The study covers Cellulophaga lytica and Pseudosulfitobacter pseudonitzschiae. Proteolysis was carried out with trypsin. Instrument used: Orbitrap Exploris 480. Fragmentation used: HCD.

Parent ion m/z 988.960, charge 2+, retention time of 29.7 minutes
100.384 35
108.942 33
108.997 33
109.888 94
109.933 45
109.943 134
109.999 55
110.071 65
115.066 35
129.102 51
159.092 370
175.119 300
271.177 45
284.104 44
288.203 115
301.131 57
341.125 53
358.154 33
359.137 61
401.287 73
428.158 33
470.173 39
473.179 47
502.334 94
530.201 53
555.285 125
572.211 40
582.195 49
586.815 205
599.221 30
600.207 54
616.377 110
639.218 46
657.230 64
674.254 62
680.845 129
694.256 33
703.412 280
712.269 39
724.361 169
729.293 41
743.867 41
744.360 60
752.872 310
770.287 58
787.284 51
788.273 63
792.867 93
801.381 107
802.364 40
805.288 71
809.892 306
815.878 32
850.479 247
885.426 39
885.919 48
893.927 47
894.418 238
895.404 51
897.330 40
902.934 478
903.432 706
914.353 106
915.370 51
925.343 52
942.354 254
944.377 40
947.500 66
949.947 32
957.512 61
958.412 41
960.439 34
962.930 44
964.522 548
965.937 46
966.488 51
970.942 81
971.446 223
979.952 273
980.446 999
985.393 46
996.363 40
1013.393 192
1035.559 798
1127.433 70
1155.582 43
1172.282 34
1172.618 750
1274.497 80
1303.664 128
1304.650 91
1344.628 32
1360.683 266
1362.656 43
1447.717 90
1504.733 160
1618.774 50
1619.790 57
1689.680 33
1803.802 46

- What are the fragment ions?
  prec-NH3^2+ 980.446 | y9 1035.559 | y10 1172.618 | y16^2+ M+1 903.432 | y8 964.522 | y16^2+ 902.934 | imm(W) 159.092 | y14^2+ 752.872 | y15^2+ 809.892 | y1 175.119 | y6 703.412 | prec-H2O^2+ 979.952 | y12 1360.683 | b9 942.354 | y7 850.479 | y16-NH3^2+ 894.418 | y10^2+ 586.815 | b10 1013.393 | y13^2+ 724.361 | y14 1504.733 | y12^2+ 680.845 | y11 1303.664 | y2 288.203 | y5 616.377 | y15-NH3^2+ 801.381 | a9 914.353 | y4 502.334 | y13 1447.717 | b12 1274.497 | y3 401.287 | b8 805.288 | b11 1127.433 | y8-NH3 947.500 | imm(H) 110.071 | b7-NH3 657.230 | b8-NH3 788.273 | b7 674.254 | b3 359.137 | y14-NH3^2+ 744.360 | WN internal 301.131 | y15 M+1 1619.790 | b6-NH3 600.207 | b3-H2O 341.125 | b5 530.201 | b8-H2O 787.284 | y15 1618.774 | y16-H2O^2+ 893.927 | b4 473.179 | a10 985.393 | y2-NH3 271.177 | y10-NH3 1155.582 | b14-H2O^2+ 729.293 | y14-H2O^2+ 743.867 | b10-NH3 996.363 | y17^2+ 960.439 | WNG internal 358.154 | b6-H2O 599.221

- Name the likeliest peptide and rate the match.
  * GDWNGSGMHANFSNTILR	high

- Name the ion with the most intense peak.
  Peak at m/z 980.446, assigned prec-NH3^2+: the whole peptide after loss of ammonia.

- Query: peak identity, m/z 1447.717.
  What appears at m/z 1447.717 is y13, namely the last 13 residues (SGMHANFSNTILR), charge 1+.

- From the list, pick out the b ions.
  b3, b4, b5, b7, b8, b9, b10, b11 and b12.

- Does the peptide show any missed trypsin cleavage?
  None present.